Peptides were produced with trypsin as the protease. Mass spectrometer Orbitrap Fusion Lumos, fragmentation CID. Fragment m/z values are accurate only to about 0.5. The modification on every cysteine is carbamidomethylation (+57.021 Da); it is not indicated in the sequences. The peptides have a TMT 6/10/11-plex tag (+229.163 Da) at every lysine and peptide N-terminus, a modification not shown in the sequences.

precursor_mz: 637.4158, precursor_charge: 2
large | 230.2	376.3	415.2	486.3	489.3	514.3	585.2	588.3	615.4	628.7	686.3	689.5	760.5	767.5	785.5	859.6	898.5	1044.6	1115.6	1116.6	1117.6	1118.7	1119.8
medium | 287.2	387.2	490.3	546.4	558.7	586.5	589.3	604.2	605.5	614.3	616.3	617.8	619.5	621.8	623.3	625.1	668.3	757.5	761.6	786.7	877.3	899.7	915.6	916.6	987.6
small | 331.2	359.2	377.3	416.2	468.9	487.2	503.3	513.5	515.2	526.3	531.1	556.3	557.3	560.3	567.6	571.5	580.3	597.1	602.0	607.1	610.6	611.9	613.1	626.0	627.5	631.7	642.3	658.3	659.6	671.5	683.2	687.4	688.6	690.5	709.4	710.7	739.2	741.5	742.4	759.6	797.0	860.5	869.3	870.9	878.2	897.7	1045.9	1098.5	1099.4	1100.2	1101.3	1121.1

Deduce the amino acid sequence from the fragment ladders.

Precursor m/z 637.4158, charge 2+, neutral mass 1272.817 Da.

In the y series, reading runs from the C-terminus and begins at water plus a proton (19.018):
y1 376.3: +357.3 = K(+229.16)
y2 489.3: +113.0 = L/I
y3 588.3: +99.0 = V
y4 689.5: +101.2 = T
y5 760.5: +71.0 = A
y6 859.6: +99.1 = V
y7 987.6: +128.0 = Q
Delta mass, final y ion to intact peptide (MH+): 286.2 = G with the terminal +229.16

b ladder, read from the N-terminal end, beginning with a proton (1.007):
b1 287.2: +286.2 = G with the terminal +229.16
b2 415.2: +128.0 = Q
b3 514.3: +99.1 = V
b4 585.2: +70.9 = A
b5 686.3: +101.1 = T
b6 785.5: +99.2 = V
b7 898.5: +113.0 = L/I
Remainder from the last b ion to MH+ minus water: 357.3 = K(+229.16)

Calculated mass 1272.817 Da; matched peptide GQVATVIK. The ladders do not distinguish L from I.

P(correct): 0.99
Explained peaks:
287.2: b1
359.2: y1-NH3
376.3: y1
377.3: y1 iso1
387.2: a2
415.2: b2
416.2: b2 iso1
486.3: a3
489.3: y2
490.3: y2 iso1
514.3: b3
515.2: b3 iso1
557.3: a4
585.2: b4
588.3: y3
589.3: y3 iso1
628.7: precursor-H2O^2
668.3: b5-H2O
671.5: y4-H2O
686.3: b5
687.4: b5 iso1
689.5: y4
690.5: y4 iso1
760.5: y5
761.6: y5 iso1
767.5: b6-H2O
785.5: b6
859.6: y6
860.5: y6 iso1
898.5: b7
899.7: b7 iso1
987.6: y7